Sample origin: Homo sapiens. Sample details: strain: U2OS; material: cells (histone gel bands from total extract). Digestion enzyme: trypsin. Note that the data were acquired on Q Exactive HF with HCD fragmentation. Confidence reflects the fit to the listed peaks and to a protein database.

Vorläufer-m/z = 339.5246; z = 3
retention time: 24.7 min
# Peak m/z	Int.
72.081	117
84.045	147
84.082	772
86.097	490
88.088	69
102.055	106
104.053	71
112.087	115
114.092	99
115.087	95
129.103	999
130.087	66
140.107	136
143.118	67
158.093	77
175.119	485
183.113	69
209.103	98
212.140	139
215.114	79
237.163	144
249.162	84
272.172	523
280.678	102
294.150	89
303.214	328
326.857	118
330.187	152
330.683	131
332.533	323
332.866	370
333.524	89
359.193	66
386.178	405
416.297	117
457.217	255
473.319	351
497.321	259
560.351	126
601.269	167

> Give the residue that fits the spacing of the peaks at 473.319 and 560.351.
The gap comes to 87.032. The residue that fits is serine (S), residue mass 87.032.

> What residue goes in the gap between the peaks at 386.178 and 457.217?
gap=71.039; residue=alanine (A); residue mass=71.037

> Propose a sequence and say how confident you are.
1. GRGDASGLKR	0.99

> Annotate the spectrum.
84.082 Imm-K-NH3 | 86.097 Imm-L/I | 112.087 Imm-R-NH3 | 158.093 y1-NH3 | 175.119 y1 | 237.163 y4++ | 280.678 y5++ | 303.214 y2 | 333.524 prec-H2O+++ | 386.178 b4 | 416.297 y3 | 457.217 b5 | 473.319 y4 | 560.351 y5 | 601.269 b7